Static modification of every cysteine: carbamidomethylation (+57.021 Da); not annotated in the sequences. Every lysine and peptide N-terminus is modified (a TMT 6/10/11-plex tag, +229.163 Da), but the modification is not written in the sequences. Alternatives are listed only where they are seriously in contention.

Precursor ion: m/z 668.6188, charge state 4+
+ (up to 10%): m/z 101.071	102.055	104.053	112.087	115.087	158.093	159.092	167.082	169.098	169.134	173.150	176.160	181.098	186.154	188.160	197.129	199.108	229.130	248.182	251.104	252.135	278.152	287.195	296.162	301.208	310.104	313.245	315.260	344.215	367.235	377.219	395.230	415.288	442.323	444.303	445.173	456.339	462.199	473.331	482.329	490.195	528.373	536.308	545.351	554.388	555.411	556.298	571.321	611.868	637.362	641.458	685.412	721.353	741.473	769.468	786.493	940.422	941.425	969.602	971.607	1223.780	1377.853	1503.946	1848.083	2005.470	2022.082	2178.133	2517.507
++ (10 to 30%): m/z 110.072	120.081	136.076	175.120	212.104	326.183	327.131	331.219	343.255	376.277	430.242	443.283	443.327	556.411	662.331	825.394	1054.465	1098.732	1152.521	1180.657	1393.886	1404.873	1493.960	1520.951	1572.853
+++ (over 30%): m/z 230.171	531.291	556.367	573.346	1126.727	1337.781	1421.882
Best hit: TLEPVKPPTVPNDYMTSPAR
Confidence in the match: 99%
Elemental formula: C114[13C]8H197N27[15N]2O35S
Calculated monoisotopic mass: 2670.4457 Da
Error: +0.2 ppm
Bonds covered: 15 of 19
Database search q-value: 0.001
Protein match: Abl interactor 1 (ABI1, Q8IZP0)
Species: Homo sapiens
Observed mass: 2670.446 Da
Order not shown by the fragments: P4-V5, P8-T9, S17-A19
Matched peaks: b6 (1126.727), tag ion (230.171), y5 (531.291), b9 (1421.882), b3 (573.346), imm(Y) (136.076), y1 (175.120), y6 (662.331), internal PND (327.131), a6 (1098.732), y3-NH3 (326.183), b10 (1520.951), y7 (825.394), y4 (430.242), a9 (1393.886), y9 (1054.465), b1 (331.219), b2 (444.303), internal PPT-H2O (278.152), internal PPT (296.162), internal PPTV (395.230), b7 (1223.780), internal PVK (554.388), b5 (769.468), y1-NH3 (158.093), imm(M) (104.053), a3 (545.351), imm(E) (102.055), y2-NH3 (229.130), y8 (940.422), internal PNDY (490.195), y8-NH3++ (462.199), imm(R-NH3) (112.087), a5 (741.473)

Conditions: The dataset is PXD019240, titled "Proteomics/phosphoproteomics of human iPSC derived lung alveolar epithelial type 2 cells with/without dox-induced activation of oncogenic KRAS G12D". The sample analysed here came from Homo sapiens. Sample conditions: strain: iPSC line with NKX2-1 GFP and SFTPC tdTomato reporters; material: iPSC-derived alveolar epithelial type 2 cells; genotype: doxycycline-inducible KRAS G12D in AAVS1; extract: whole proteome; tmt mix: doxycycline vs vehicle. Proteins were proteolysed with trypsin. The instrument was Q Exactive HF-X. Fragment peaks have been charge-reduced to 1+ wherever their charge could be determined.